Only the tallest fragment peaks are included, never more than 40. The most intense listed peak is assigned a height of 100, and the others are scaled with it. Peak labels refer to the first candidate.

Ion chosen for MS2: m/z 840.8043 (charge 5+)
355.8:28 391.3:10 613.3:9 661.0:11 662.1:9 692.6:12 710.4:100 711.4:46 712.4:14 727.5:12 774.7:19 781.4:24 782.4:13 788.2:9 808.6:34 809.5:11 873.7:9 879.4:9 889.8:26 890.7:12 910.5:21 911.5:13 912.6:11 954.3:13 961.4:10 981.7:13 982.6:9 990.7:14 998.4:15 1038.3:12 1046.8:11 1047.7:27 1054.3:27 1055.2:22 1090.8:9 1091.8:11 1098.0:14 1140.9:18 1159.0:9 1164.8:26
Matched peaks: 613.3 y4+; 710.4 y5+ +P; 355.8 y5++; 781.4 y6+ +A; 391.3 y6++; 910.5 y7+ +E; 774.7 y13++; 1054.3 y18++; 1047.7 b19++; 808.6 b22+++ +SNE; 661.0 y11++ or b18+++; 711.4 y5+ iso1; 782.4 y6+ iso1; 911.5 y7+ iso1
Top hit: N[Deamidated]PFNKPNIETGENHN[Deamidated]GQSISNENDVKPISIEAPQFYR (very low); NPFN[Deamidated]KPNIETGENHN[Deamidated]GQSISNENDVKPISIEAPQFYR (very low); NPFNKPN[Deamidated]IETGENHN[Deamidated]GQSISNENDVKPISIEAPQFYR (very low); NPFNKPNIETGENHN[Deamidated]GQSISNEN[Deamidated]DVKPISIEAPQFYR (very low)
Precursor neutral mass: 4198.985 Da

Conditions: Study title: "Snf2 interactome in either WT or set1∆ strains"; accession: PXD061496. The material is from Saccharomyces cerevisiae. The study asks whether the histone H3K4 methyltransferase complex SET1C/COMPASS interacts with and methylates the SWI/SNF remodeler subunit Snf2 in vivo. GFP-tagged Snf2 was affinity-purified with GFP nanobodies from wild-type and set1 deletion yeast strains (three biological replicates each, plus untagged controls), and co-purifying proteins and modifications were identified by LC-MS/MS. Recorded for this sample: material: Snf2-GFP affinity purification; extract: GFP nanobody pull-down, in-gel trypsin digest. The proteins underwent trypsin digestion. The peptides were measured on Orbitrap Fusion. Low-resolution MS/MS; allow 0.5 m/z on fragment masses.